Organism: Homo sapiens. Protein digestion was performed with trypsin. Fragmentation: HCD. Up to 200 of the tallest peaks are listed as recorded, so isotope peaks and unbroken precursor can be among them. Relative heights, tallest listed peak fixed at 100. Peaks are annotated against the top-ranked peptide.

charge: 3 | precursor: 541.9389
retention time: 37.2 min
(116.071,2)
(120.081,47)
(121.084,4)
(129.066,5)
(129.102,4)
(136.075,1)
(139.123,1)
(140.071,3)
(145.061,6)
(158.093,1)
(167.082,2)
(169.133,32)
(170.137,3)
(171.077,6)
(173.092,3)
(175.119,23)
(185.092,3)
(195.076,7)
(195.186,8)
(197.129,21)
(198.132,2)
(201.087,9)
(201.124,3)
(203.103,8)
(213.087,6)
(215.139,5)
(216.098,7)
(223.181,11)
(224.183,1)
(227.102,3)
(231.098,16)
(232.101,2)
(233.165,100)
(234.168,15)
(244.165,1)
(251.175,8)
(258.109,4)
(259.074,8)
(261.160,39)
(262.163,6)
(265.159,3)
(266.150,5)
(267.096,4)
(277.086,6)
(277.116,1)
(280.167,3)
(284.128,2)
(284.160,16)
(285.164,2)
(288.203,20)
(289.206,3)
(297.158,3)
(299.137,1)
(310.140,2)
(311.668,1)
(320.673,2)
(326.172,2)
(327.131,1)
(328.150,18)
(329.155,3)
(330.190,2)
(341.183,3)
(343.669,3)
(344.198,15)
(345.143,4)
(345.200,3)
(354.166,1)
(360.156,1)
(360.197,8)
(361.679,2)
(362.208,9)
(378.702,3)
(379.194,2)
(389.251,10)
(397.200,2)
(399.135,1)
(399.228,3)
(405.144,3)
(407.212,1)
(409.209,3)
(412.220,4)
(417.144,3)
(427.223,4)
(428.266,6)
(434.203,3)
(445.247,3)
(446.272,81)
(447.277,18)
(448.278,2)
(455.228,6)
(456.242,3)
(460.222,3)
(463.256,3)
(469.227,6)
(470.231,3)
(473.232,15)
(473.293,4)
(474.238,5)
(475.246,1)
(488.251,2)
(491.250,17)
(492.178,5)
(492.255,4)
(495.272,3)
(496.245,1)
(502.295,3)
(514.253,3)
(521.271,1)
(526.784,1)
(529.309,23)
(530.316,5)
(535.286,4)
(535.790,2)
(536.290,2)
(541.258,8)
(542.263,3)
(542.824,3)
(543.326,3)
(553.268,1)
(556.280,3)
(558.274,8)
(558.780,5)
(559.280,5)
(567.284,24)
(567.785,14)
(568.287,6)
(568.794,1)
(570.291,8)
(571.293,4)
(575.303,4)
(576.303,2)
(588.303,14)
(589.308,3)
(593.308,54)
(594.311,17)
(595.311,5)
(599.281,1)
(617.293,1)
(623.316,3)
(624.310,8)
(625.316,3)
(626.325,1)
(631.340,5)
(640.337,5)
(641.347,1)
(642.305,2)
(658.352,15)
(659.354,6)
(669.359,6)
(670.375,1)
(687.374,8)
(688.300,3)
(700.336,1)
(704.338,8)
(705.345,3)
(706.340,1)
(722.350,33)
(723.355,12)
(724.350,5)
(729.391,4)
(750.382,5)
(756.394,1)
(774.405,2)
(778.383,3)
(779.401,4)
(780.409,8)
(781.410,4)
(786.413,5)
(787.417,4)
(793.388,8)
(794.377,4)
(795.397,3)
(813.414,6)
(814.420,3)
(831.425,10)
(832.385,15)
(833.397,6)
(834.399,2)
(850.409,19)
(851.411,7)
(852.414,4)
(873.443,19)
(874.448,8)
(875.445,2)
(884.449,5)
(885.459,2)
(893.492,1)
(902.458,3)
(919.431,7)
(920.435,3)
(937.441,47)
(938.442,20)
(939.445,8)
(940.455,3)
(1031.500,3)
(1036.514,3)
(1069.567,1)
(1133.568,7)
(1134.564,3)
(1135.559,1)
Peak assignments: 175.119 -> y1, 288.203 -> y2, 389.251 -> y3, 446.272 -> y4, 593.308 -> y5, 297.158 -> y5^2, 722.350 -> y6, 361.679 -> y6^2, 793.388 -> y7, 397.200 -> y7^2, 850.409 -> y8, 937.441 -> y9, 469.227 -> y9^2, 1036.514 -> y10, 1133.568 -> y11, 567.284 -> y11^2, 261.160 -> b2, 362.208 -> b3, 491.250 -> b4, 588.303 -> b5, 687.374 -> b6, 774.405 -> b7, 831.425 -> b8, 902.458 -> b9, 1031.500 -> b10, 158.093 -> y1-NH3, 428.266 -> y4-H2O, 529.309 -> y5-CH4SO, 575.303 -> y5-H2O, 265.159 -> y5-CH4SO^2, 658.352 -> y6-CH4SO, 704.338 -> y6-H2O, 729.391 -> y7-CH4SO, 786.413 -> y8-CH4SO, 873.443 -> y9-CH4SO, 919.431 -> y9-H2O, 460.222 -> y9-H2O^2, 1069.567 -> y11-CH4SO, 535.286 -> y11-CH4SO^2, 558.274 -> y11-H2O^2, 344.198 -> b3-H2O, 570.291 -> b5-H2O, 669.359 -> b6-H2O, 756.394 -> b7-H2O, 813.414 -> b8-H2O, 884.449 -> b9-H2O, 233.165 -> a2, 463.256 -> a4, 129.066 -> internal-GA, 145.061 -> internal-SG, 169.133 -> internal-PV-CO, 173.092 -> internal-AE-CO, 197.129 -> internal-PV, 201.087 -> internal-AE, 203.103 -> internal-TE-CO, 213.087 -> internal-TE-H2O, 215.139 -> internal-IT, 216.098 -> internal-SGA, 227.102 -> internal-EP, 231.098 -> internal-TE, 258.109 -> internal-GAE, 259.074 -> internal-EM[Oxidation]-H2O, 266.150 -> internal-PVS-H2O, 277.086 -> internal-EM[Oxidation], 284.160 -> internal-PVS, 310.140 -> internal-TEP-H2O, 326.172 -> internal-EPV, 328.150 -> internal-TEP, 341.183 -> internal-PVSG, 345.143 -> internal-SGAE, 405.144 -> internal-GAEM[Oxidation], 412.220 -> internal-PVSGA, 541.258 -> internal-PVSGAE, 120.081 -> immonium F, 121.084 -> immonium F iso1, 170.137 -> internal-PV-CO iso1, 198.132 -> internal-PV iso1, 232.101 -> internal-TE iso1, 234.168 -> a2 iso1, 262.163 -> b2 iso1, 285.164 -> internal-PVS iso1, 289.206 -> y2 iso1, 329.155 -> internal-TEP iso1, 345.200 -> b3-H2O iso1, 447.277 -> y4 iso1, 448.278 -> y4 iso2, 492.255 -> b4 iso1, 530.316 -> y5-CH4SO iso1, 535.790 -> y11-CH4SO^2 iso1, 536.290 -> y11-CH4SO^2 iso2, 542.263 -> internal-PVSGAE iso1, 558.780 -> y11-H2O^2 iso1, 559.280 -> y11-H2O^2 iso2, 567.785 -> y11^2 iso1, 568.287 -> y11^2 iso2, 568.794 -> y11^2 iso3, 571.293 -> b5-H2O iso1, 576.303 -> y5-H2O iso1, 589.308 -> b5 iso1, 594.311 -> y5 iso1, 595.311 -> y5 iso2, 659.354 -> y6-CH4SO iso1, 705.345 -> y6-H2O iso1, 723.355 -> y6 iso1, 787.417 -> y8-CH4SO iso1, 814.420 -> b8-H2O iso1, 851.411 -> y8 iso1, 852.414 -> y8 iso2, 874.448 -> y9-CH4SO iso1, 875.445 -> y9-CH4SO iso2, 885.459 -> b9-H2O iso1, 920.435 -> y9-H2O iso1, 938.442 -> y9 iso1, 939.445 -> y9 iso2, 940.455 -> y9 iso3, 1134.564 -> y11 iso1, 1135.559 -> y11 iso2
Leading candidate: FITEPVSGAEM[Oxidation]GTLR
Reliability: 0.99
Modified residues: oxidation on M11 | Molecular formula: C70H114N18O24S | Mass error: -1.6 ppm | Matched intensity: 81% | Bond coverage: 13 of 14 | Organism: Homo sapiens